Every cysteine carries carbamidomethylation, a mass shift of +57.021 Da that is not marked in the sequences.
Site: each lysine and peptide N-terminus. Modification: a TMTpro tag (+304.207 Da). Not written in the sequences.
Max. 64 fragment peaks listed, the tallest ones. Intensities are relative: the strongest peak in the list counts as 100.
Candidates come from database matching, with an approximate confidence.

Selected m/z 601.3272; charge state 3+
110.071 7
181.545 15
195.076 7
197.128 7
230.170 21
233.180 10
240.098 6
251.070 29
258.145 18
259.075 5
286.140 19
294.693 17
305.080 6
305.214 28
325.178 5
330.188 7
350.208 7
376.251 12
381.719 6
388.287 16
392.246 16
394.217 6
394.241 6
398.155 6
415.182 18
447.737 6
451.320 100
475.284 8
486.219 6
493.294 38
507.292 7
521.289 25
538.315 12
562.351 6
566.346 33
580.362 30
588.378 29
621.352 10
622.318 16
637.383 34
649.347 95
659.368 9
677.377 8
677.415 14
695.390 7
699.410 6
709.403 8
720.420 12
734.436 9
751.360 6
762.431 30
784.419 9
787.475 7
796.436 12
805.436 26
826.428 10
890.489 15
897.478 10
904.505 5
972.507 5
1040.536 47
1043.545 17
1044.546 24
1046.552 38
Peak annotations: 451.320 y1; 649.347 b3; 1040.536 y6; 493.294 a2; 637.383 y3; 566.346 y2; 762.431 b4; 305.214 tag ion; 521.289 b2; 392.246 b1; 890.489 b5; 720.420 y4-CH4SO; 621.352 a3; 784.419 y4; 734.436 a4; 447.737 y5-H2O^2+
Peptide: SEQIQQM[Oxidation]ADK
Certainty: 0.99
Modifications: oxidation on M7; Theoretical neutral mass: 1800.9537 Da; Mass error: +3.4 ppm; Explained intensity: 47%; Bond coverage: 9 of 9; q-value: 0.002; Residues whose order the peaks leave open: none
Likely also present: STPSQVTSEEK, 3+, precursor 601.00. Ions: 580.362 y2; 677.377 b4; 709.403 y3; 796.436 y4; 805.436 b5; 897.478 y5; 904.505 b6

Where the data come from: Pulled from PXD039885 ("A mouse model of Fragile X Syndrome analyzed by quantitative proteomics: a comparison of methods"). The biological source of the sample is Mus musculus. The digesting enzyme was trypsin. Measured on Orbitrap Eclipse (HCD).